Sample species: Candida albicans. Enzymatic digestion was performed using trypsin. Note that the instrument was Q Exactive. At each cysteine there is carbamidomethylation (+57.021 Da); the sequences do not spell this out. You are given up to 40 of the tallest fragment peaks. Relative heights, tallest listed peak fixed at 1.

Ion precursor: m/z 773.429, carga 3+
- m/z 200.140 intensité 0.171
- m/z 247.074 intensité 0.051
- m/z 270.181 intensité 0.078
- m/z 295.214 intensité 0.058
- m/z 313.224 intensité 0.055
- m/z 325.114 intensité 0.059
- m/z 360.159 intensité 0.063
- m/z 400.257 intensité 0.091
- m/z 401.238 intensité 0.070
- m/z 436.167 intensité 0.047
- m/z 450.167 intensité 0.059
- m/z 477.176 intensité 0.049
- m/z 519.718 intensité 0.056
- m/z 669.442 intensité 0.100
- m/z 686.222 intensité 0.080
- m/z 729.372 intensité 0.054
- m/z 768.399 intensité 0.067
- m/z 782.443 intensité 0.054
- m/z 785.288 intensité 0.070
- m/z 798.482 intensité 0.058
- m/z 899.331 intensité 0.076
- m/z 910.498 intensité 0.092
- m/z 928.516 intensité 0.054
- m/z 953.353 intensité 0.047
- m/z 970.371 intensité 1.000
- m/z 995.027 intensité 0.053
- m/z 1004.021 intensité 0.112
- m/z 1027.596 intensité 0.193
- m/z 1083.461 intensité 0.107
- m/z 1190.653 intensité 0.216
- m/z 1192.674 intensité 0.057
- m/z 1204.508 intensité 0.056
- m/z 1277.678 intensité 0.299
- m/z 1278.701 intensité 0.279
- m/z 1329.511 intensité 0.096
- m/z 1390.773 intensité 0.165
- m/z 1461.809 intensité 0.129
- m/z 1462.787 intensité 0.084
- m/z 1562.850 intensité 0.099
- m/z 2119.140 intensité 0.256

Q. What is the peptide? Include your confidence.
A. {"AKIADSGLTALSYTQELRPGVK": 0.99}

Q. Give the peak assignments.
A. y4 400.257, y6 669.442, y7 798.482, y9 1027.596, y10 1190.653, y11 1277.678, y12 1390.773, y13 1461.809, y14 1562.850, y17^2 910.498, y20 2119.140, b2 200.140, b3 313.224, b10 928.516, y19-NH3^2 995.027, b3-H2O 295.214
Likely also present: NHDGDM[+15.9949]VNAIMDLS, charge 2, m/z 774.33; its peaks: b6 686.222, b7 785.288, b8 899.331, b9 970.371, b10 1083.461